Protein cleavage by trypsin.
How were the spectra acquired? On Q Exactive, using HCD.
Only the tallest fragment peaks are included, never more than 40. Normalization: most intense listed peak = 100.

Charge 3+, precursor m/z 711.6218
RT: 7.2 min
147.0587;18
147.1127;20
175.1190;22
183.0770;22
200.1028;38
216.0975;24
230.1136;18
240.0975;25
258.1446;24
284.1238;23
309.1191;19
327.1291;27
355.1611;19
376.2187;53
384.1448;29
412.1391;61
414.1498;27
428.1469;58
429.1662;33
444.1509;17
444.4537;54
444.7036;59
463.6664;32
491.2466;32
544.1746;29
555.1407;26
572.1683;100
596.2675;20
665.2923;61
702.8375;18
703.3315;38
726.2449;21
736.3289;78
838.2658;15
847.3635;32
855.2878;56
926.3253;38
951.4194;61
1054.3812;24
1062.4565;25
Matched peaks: 147.1127 -> y1 | 200.1028 -> AQ internal | 216.0975 -> QS internal | 230.1136 -> TQ internal | 258.1446 -> y2-NH3 | 284.1238 -> PGE internal | 355.1611 -> PGEA internal | 376.2187 -> y3 | 384.1448 -> a4 | 412.1391 -> b4 | 428.1469 -> b8²⁺ | 444.1509 -> C(cam)PGE internal | 463.6664 -> b9²⁺ | 491.2466 -> y4 | 544.1746 -> a5 | 572.1683 -> b5 | 665.2923 -> y5 | 726.2449 -> b7 | 736.3289 -> y6 | 847.3635 -> y7-NH3 | 855.2878 -> b8 | 926.3253 -> b9 | 951.4194 -> y8 | 1054.3812 -> b10 | 1062.4565 -> y9-NH3
Likeliest peptide: C(cam)GGHC(cam)PGEAQQSQAC(pam)DTQK (strong)
PTMs: carbamidomethylation on C1, carbamidomethylation on C5 and propionamide on C15; Matched intensity: 70%; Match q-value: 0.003; Residues the ladder does not order: C1-H4, P6-G7, S12-Q13, T17-Q18